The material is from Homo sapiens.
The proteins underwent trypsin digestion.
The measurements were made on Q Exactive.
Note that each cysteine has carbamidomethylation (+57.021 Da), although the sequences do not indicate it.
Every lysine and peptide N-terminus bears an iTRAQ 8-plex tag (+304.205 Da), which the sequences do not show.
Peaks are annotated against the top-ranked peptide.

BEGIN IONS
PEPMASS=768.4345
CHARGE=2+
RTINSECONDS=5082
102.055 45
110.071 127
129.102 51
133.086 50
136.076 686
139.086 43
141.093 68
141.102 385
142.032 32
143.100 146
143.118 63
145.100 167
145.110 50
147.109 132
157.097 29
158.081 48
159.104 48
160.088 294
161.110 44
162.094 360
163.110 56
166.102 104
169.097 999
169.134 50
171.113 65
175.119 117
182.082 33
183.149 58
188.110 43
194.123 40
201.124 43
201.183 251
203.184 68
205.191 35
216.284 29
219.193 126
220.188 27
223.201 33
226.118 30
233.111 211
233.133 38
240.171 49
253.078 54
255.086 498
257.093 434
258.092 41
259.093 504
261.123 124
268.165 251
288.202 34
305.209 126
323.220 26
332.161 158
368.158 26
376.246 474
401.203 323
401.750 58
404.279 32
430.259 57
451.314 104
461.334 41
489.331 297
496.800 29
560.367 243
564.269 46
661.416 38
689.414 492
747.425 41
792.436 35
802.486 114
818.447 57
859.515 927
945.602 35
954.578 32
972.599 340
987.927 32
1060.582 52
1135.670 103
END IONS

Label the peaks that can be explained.
m/z 233.11: y2 +VD
m/z 401.20: y4 +PA
m/z 564.27: y5 +Y
m/z 376.25: b1 +A
m/z 489.33: b2 +I
m/z 560.37: b3 +A
m/z 689.41: b4 +E
m/z 802.49: b5 +L
m/z 859.52: b6 +G
m/z 972.60: b7 +I
m/z 1135.67: b8 +Y
m/z 954.58: b7-H2O
m/z 461.33: a2
m/z 661.42: a4
m/z 268.17: internal PAV
m/z 332.16: internal YPA
m/z 102.06: immonium E
m/z 136.08: immonium Y
m/z 305.21: whole tag

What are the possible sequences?
AIAELGIYPAVD, probability 0.99

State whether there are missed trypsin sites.
No missed sites.

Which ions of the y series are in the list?
y2, y4 and y5.

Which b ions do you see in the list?
b1, b2, b3, b4, b5, b6, b7 and b8.

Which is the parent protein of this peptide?
ATP synthase F(1) complex subunit beta, mitochondrial (ATP5F1B, P06576), residues 388 to 399.